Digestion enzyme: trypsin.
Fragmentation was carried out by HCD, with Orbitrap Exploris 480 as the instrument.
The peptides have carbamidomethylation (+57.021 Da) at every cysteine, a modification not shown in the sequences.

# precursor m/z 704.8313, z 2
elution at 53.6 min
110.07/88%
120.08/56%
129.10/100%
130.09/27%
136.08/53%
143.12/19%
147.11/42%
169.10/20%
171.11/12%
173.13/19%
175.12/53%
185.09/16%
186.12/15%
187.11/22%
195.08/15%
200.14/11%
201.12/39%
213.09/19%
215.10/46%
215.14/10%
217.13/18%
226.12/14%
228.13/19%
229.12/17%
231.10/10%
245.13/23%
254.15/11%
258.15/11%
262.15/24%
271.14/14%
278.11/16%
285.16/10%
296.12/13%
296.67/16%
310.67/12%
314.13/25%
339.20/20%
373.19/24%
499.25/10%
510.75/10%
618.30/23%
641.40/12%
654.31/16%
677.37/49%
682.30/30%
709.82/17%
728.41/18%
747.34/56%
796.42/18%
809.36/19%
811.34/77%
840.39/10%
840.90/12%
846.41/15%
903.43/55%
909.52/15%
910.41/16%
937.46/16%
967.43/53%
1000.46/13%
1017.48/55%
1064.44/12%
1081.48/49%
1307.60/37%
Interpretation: VDINGVECM[Oxidation]ISR (prob. 0.99)
Modifications: oxidation on M9 | Molecular formula: C56H97N17O21S2 | Monoisotopic mass: 1407.6486 Da | Explained intensity: 37% | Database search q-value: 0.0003 | Measured neutral mass: 1407.648 Da | Residues whose order the peaks leave open: V1-D2, C8-I10
Peaks accounted for: y1+ (175.12), a2+ (187.11), b2+ (215.10), y2+ (262.15), int. NGV (271.14), int. ING (285.16), b5+ (499.25), y5-CH4SO+ (618.30), y5+ (682.30), y6-CH4SO+ (747.34), y6+ (811.34), y7-CH4SO+ (846.41), y8-CH4SO+ (903.43), y7+ (910.41), y8+ (967.43), y9-CH4SO+ (1017.48), y9-NH3+ (1064.44), y9+ (1081.48)